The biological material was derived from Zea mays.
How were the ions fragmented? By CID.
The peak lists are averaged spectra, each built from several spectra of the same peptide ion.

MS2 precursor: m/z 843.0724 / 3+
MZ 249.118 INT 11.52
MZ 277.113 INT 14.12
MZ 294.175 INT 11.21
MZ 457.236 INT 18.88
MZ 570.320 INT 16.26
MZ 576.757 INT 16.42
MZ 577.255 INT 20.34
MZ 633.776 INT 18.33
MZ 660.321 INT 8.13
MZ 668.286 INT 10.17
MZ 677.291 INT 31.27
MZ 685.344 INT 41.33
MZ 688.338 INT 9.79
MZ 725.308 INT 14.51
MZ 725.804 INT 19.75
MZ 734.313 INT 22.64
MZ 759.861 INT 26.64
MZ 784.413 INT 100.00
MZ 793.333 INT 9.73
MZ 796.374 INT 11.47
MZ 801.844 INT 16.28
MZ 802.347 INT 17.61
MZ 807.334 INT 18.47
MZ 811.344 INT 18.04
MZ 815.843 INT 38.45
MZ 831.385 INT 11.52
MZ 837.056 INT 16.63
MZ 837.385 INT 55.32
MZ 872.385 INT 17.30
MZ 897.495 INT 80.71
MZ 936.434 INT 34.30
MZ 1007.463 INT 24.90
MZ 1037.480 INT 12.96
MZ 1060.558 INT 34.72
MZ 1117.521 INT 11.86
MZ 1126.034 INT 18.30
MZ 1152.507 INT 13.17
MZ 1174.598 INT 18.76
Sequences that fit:
* FEGDKPYVTDNSNYIVDLYFK	almost certain, 99%
PTMs: none | Bonds covered: 14 of 20 | Order taken from the database: F1-E2, G3-K5, P6-V8, F20-K21
Assigned peaks:
| m/z | ion |
|---|---|
| 294.18 | y2 |
| 457.24 | y3 |
| 570.32 | y4 |
| 685.34 | y5 |
| 784.41 | y6 |
| 897.50 | y7 |
| 1060.56 | y8 |
| 1174.60 | y9 |
| 688.34 | y11 2+ |
| 796.37 | y13 2+ |
| 1126.03 | y19 2+ |
| 277.11 | b2 |
| 577.26 | b5 |
| 936.43 | b8 |
| 1037.48 | b9 |
| 1152.51 | b10 |
| 576.76 | b10 2+ |
| 633.78 | b11 2+ |
| 677.29 | b12 2+ |
| 734.31 | b13 2+ |
| 815.84 | b14 2+ |
| 872.39 | b15 2+ |
| 668.29 | b12-H2O 2+ |
| 725.31 | b13-H2O 2+ |
| 725.80 | b13-NH3 2+ |
| 807.33 | b14-NH3 2+ |
| 249.12 | a2 |
| 837.06 | parent-H2O 3+ |